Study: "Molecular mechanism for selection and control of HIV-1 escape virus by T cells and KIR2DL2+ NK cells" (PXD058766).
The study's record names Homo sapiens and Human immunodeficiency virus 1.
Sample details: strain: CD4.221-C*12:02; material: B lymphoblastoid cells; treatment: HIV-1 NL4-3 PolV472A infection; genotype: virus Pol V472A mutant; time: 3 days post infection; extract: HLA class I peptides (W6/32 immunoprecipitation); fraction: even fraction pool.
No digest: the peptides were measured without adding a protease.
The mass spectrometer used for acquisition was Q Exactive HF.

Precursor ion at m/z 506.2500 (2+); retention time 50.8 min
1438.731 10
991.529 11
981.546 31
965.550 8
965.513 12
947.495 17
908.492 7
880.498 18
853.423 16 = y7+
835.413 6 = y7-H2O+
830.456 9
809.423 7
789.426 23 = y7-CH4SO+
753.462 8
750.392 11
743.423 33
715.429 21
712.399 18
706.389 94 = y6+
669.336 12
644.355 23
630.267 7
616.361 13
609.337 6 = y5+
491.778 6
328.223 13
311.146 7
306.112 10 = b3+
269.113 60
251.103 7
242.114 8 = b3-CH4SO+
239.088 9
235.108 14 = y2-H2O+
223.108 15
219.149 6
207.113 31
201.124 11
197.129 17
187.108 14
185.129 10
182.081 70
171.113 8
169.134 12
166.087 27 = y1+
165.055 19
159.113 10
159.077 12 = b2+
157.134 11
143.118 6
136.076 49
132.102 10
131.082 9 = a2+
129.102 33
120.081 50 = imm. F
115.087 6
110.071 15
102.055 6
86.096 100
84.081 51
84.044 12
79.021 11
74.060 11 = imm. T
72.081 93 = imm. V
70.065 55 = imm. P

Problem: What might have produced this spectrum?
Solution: SAM[+15.9949]PTVRSF
ID confidence: 99%
Alternatives: -

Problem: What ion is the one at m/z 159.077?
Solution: The peak at m/z 159.077 is b2+: the first 2 residues (SA), charge 1+.

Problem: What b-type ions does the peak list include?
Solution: b2 and b3.

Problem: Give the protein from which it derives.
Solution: Antigen peptide transporter 1 (TAP1, Q03518, Homo sapiens), residues 372 to 380.